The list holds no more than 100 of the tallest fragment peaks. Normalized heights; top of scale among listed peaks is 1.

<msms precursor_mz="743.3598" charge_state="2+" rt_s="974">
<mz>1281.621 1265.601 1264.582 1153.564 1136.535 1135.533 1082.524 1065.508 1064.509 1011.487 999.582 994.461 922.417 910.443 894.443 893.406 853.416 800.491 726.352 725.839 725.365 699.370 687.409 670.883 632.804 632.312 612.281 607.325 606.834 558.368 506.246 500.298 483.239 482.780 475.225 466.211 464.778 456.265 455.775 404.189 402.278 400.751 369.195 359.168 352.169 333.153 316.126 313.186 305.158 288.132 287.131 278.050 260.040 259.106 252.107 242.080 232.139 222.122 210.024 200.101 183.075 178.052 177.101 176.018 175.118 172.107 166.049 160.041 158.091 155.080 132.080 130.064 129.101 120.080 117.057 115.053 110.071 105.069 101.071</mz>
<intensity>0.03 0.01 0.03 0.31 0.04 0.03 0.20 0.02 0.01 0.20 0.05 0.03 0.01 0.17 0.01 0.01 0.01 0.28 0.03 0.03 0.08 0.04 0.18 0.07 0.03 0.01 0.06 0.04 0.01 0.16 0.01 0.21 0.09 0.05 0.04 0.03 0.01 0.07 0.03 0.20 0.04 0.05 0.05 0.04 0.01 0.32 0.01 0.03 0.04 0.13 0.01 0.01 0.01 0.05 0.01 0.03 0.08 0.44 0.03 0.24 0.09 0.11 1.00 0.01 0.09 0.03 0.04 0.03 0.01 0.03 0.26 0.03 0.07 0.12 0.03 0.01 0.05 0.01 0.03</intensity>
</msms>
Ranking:
1. [+57.0215]-FQAATGQLENHGR | 90%
Modifications: carbamidomethylation on the N-terminus; Calculated mass: 1484.7120 Da; Share of listed intensity explained: 56%; Bonds covered: 12 of 12
Ion assignments:
Imm-Q	101.071
Imm-H	110.071
Imm-F	120.080
y1-NH3	158.091
QA-CO internal	172.107
y1	175.118
a1	177.101
QA internal	200.101
y2	232.139
NH internal	252.107
TGQ internal	287.131
a2	305.158
b2-NH3	316.126
b2	333.153
y3-NH3	352.169
y3	369.195
b3	404.189
y4-NH3	466.211
b4	475.225
y4	483.239
y9++	506.246
y5	612.281
y12-H2O++	632.312
y12-NH3++	632.804
y6	725.365
y7	853.416
y8-NH3	893.406
y8	910.443
y9-NH3	994.461
y9	1011.487
y10-H2O	1064.509
y10-NH3	1065.508
y10	1082.524
y11-NH3	1136.535
y11	1153.564
y12-NH3	1264.582
y12	1281.621

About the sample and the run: Taxon: Streptomyces coelicolor A3(2). Experimental condition: strain: A3(2); material: 70S ribosome fraction; genotype: wild type; treatment: untreated. The peptides come from proteins digested with trypsin. These are HCD spectra acquired on Q Exactive.